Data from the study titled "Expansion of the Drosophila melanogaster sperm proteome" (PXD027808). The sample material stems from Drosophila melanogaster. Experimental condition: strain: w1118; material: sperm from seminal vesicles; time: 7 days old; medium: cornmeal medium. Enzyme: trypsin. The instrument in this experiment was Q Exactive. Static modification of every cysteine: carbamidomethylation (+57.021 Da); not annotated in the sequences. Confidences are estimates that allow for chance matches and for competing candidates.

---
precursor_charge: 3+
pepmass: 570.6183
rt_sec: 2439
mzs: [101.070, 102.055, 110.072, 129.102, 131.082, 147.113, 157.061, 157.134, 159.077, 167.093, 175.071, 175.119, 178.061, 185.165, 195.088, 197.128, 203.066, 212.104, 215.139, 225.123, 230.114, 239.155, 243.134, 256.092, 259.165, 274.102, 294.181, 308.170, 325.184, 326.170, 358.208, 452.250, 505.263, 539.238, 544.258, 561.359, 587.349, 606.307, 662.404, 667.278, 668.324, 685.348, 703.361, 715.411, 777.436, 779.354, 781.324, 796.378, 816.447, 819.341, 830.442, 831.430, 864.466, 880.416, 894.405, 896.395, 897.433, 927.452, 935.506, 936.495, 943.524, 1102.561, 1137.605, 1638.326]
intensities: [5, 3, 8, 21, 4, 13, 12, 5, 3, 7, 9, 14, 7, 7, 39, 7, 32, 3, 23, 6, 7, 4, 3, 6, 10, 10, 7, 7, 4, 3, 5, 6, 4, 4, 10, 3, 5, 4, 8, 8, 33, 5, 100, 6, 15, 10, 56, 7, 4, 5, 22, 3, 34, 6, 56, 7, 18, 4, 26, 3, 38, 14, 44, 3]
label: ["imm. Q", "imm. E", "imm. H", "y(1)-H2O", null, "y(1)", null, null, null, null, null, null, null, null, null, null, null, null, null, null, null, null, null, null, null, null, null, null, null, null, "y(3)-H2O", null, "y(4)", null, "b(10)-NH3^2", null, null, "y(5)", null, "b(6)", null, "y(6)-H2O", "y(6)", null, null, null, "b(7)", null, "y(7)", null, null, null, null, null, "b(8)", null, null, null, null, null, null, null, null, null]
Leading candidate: HEQSGQNLIPTEQTK [confident, 99%]
PTMs: none
Chemical formula: C71H116N22O27
Calculated monoisotopic mass: 1708.8380 Da
Error: -2.9 ppm
Explained intensity: 35%
Cleavages seen: 7 of 14
Precursor neutral mass: 1708.833 Da
Residues whose order the peaks leave open: H1-Q6, E12-T14
Apparently also in the isolation window: SDASDTSTLIK, charge 2, m/z 569.28; its peaks: b(2) 203.066, b(3) 274.102, y(5) 561.359, y(6) 662.404, y(7) 777.436, y(8) 864.466, y(9) 935.506